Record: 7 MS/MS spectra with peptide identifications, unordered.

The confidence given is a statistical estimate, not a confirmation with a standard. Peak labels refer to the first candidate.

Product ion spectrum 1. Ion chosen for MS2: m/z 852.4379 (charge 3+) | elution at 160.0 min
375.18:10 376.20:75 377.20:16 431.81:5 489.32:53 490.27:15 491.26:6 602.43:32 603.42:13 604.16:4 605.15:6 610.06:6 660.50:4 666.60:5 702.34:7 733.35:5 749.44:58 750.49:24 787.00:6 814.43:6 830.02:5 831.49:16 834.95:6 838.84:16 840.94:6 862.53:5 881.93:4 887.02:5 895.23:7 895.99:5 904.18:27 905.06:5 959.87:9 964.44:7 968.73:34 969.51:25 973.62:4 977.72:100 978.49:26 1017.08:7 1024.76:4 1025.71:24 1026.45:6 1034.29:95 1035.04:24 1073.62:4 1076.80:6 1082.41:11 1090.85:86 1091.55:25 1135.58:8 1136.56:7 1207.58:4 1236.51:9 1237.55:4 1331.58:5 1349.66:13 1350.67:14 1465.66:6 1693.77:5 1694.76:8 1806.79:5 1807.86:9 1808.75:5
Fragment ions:
  376.20 y1
  489.32 y2
  602.43 y3
  749.44 y4
  375.18 y4^2
  862.53 y5
  431.81 y5^2
  1082.41 y16^2
  1693.77 b12
  1806.79 b13
  904.18 b13^2
  1034.29 b15^2
  1090.85 b16^2
  838.84 b12-17^2 or b12-18^2
  977.72 b14^2 or y6
  377.20 y1 isotope
  490.27 y2 isotope
  603.42 y3 isotope
  750.49 y4 isotope
Leading candidate: [+229.1629]-YWNYSHSAPQDDLM[+15.9949]LIK[+229.1629]
Confidence: high

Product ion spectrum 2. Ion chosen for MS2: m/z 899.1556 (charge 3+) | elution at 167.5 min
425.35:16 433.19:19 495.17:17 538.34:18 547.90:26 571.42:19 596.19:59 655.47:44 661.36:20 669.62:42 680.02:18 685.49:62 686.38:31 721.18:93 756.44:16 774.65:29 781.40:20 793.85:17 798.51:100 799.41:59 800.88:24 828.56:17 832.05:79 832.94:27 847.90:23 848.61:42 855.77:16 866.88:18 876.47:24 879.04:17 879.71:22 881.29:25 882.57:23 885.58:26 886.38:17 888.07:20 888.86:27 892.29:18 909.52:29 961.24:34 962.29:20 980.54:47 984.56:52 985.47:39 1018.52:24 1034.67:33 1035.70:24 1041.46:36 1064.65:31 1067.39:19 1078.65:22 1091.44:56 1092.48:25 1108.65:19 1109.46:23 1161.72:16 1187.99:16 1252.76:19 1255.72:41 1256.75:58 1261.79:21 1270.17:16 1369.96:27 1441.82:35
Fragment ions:
  425.35 y3
  538.34 y4
  781.40 y6
  909.52 y7
  980.54 y8
  1108.65 y9
  1255.72 y10
  571.42 y15^3
  1091.44 y19^2
  798.51 b6
  984.56 b7
  721.18 b12^2
  655.47 b11-18^2
  799.41 b6 isotope
  985.47 b7 isotope
Leading candidate: [+229.1629]-LGDAVIWGTGQLFQAQQDLLHR
Confidence: very high

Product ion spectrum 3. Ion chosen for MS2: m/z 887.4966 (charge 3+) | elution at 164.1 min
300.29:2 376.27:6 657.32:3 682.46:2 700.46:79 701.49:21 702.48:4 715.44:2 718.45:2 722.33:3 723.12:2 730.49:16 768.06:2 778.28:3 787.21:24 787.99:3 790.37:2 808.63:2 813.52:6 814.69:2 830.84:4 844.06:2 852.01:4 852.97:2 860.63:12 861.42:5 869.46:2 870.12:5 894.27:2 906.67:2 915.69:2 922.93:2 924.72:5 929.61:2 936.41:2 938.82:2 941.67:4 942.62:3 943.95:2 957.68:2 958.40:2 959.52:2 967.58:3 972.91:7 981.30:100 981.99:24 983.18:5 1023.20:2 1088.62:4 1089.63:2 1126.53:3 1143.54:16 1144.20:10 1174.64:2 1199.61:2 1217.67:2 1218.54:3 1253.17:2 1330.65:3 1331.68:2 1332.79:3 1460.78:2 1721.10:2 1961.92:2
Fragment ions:
  376.27 y1
  700.46 y4
  813.52 y5
  941.67 y6
  1088.62 y7
  715.44 b5
  1217.67 b10
  1330.65 b11
  730.49 b12^2
  787.21 b13^2
  860.63 b14^2
  981.30 b16^2
  1143.54 b19^2
  682.46 y4-18
  1199.61 b10-18
  701.49 y4 isotope
  814.69 y5 isotope
  942.62 y6 isotope
  1089.63 y7 isotope
  1331.68 b11 isotope
Leading candidate: [+229.1629]-IMALGNEDGSIEIFQIPNLK[+229.1629]
Confidence: high

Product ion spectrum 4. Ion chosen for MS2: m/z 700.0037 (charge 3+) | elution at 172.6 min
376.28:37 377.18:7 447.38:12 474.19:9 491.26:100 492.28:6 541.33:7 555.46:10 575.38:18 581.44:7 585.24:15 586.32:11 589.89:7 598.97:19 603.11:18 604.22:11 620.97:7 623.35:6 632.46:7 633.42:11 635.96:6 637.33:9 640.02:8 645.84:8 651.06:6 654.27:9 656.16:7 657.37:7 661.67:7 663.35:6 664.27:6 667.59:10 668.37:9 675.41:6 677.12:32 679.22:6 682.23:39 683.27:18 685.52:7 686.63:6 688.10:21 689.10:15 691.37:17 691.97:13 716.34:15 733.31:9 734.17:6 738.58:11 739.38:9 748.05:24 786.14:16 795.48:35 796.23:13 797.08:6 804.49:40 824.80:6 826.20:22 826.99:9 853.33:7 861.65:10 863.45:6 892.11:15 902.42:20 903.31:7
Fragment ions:
  376.28 y1
  491.26 y2
  691.37 y4
  541.33 y7^2
  598.97 y8^2
  691.97 y9^2
  863.45 y12^2
  892.11 y13^2
  474.19 b4
  716.34 b6
  902.42 b7
  748.05 b12^2
  804.49 b13^2
  585.24 b5-18
  795.48 b13-18^2
  377.18 y1 isotope
  492.28 y2 isotope
  903.31 b7 isotope
Leading candidate: [+42.0106]-SWGTELWDQFDSLDK[+229.1629]
Confidence: very high

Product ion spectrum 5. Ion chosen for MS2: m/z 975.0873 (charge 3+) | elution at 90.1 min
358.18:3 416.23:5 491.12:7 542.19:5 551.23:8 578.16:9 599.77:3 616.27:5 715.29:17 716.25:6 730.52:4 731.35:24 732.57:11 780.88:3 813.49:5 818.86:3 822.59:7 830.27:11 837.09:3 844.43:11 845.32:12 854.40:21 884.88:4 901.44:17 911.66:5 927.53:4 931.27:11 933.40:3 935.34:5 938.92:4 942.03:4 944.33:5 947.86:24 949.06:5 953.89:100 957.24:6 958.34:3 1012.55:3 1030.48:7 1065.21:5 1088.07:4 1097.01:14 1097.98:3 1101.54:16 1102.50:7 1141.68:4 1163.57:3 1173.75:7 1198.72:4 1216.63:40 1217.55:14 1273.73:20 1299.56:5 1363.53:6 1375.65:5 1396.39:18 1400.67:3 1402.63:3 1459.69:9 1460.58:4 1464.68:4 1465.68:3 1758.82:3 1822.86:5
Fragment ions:
  491.12 y5
  578.16 y6
  715.29 y7
  358.18 y7^2
  830.27 y8
  1030.48 y10
  1363.53 y13
  1464.68 y14
  1097.01 y21^2
  616.27 b4
  731.35 b5
  844.43 b6
  1273.73 b11
  1459.69 b12
  780.88 b13^2
  947.86 b16^2
  1173.75 b20^2
  1088.07 y21-18^2
  845.32 b14-18^2 or y16-18^2
  854.40 y16^2 or b14^2
  901.44 y9 or b7
  1101.54 y11 or b9
  1216.63 b10 or y12
  716.25 y7 isotope
  1460.58 b12 isotope
  1465.68 y14 isotope
Leading candidate: [+229.1629]-GELSDLGAEDGWTM[+15.9949]DAEADHSGGSDR
Confidence: very high

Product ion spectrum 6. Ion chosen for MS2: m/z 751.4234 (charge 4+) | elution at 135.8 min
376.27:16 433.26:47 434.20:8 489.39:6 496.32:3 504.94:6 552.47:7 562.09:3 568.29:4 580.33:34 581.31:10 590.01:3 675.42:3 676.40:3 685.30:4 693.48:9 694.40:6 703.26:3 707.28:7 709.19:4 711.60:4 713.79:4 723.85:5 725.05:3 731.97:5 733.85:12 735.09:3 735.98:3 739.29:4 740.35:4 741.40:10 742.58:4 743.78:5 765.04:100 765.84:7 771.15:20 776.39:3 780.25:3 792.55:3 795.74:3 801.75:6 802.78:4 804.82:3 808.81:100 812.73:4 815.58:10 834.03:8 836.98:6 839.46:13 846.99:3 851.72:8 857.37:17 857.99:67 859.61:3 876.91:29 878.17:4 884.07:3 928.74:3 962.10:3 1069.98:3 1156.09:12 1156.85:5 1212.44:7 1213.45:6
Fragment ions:
  376.27 y1
  433.26 y2
  580.33 y3
  693.48 y4
  771.15 y12^2
  884.07 y14^2
  568.29 b3
  731.97 b11^2
  1156.09 b19^2
  675.42 y4-18
  434.20 y2 isotope
  581.31 y3 isotope
Leading candidate: [+229.1629]-IPQPNQTLDPEPQHLSLTALFGK[+229.1629]
Confidence: very high

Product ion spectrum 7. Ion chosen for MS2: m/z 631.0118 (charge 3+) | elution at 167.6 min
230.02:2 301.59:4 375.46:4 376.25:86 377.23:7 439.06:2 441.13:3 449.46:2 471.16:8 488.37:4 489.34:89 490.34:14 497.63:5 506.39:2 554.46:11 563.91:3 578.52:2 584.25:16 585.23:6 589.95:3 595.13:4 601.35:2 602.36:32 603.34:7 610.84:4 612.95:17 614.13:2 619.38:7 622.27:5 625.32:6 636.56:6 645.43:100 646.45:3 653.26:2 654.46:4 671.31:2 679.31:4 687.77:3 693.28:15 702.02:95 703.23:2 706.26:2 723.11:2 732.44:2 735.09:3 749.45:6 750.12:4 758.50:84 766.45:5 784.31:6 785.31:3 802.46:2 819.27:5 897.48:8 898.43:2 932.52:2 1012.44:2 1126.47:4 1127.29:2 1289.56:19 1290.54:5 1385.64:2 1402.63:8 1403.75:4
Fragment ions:
  376.25 y1
  489.34 y2
  1289.56 y10
  645.43 y10^2
  602.36 b4
  897.48 b7
  449.46 b7^2
  1012.44 b8
  1402.63 b12
  702.02 b12^2
  758.50 b13^2
  584.25 b4-18
  749.45 b13-18^2
  693.28 b12-18^2 or b12-17^2
  377.23 y1 isotope
  490.34 y2 isotope
  585.23 b4-18 isotope
  603.34 b4 isotope
  898.43 b7 isotope
  1290.54 y10 isotope
  1403.75 b12 isotope
Leading candidate: [+229.1629]-EDGATPPDGSVFIK[+229.1629]
Confidence: very high

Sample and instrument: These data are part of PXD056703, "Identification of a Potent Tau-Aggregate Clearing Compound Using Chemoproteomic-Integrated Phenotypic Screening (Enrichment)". This one is from Homo sapiens. The sample: strain: SH-SY5Y; material: cell lysate; extract: streptavidin enrichment of probe-labelled proteins. Cleaved with trypsin. MS/MS on Orbitrap Fusion Lumos, fragmentation by CID. Expect fragment mass errors of up to 0.5 m/z.